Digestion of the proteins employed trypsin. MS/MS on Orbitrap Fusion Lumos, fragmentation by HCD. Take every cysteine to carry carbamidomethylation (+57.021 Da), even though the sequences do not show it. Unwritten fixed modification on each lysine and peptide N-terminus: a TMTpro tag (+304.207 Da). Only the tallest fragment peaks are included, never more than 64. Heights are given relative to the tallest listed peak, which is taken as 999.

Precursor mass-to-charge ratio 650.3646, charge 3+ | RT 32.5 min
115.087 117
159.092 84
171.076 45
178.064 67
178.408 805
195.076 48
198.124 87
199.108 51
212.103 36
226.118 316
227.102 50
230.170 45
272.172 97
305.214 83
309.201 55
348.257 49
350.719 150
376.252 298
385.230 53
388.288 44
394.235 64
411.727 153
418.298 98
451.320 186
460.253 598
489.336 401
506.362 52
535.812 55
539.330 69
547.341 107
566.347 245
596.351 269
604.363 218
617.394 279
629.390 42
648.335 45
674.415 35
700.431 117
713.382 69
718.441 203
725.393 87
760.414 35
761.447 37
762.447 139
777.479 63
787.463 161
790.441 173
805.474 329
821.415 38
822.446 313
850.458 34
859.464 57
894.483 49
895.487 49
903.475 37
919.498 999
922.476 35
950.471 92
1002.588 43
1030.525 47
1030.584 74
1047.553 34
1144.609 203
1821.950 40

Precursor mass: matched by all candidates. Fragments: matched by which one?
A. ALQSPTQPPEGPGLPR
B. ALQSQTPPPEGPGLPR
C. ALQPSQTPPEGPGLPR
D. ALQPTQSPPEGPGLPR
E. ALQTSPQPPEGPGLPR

Select E (ALQTSPQPPEGPGLPR).

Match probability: 99%
Matched peaks: 198.124 is internal PQ-CO, 199.108 is internal PE-CO, 212.103 is internal GPG, 226.118 is internal PQ, 227.102 is internal PE, 272.172 is y2+, 305.214 is intact tag, 348.257 is a1+, 376.252 is b1+, 411.727 is y8++, 460.253 is y9++, 489.336 is b2+, 539.330 is y5+, 596.351 is y6+, 617.394 is b3+, 700.431 is b4-H2O+, 718.441 is b4+, 725.393 is y7+, 777.479 is a5+, 787.463 is b5-H2O+, 805.474 is b5+, 822.446 is y8+, 919.498 is y9+, 1002.588 is a7+, 1030.525 is y10-NH3+, 1030.584 is b7+, 1047.553 is y10+, 1144.609 is y11+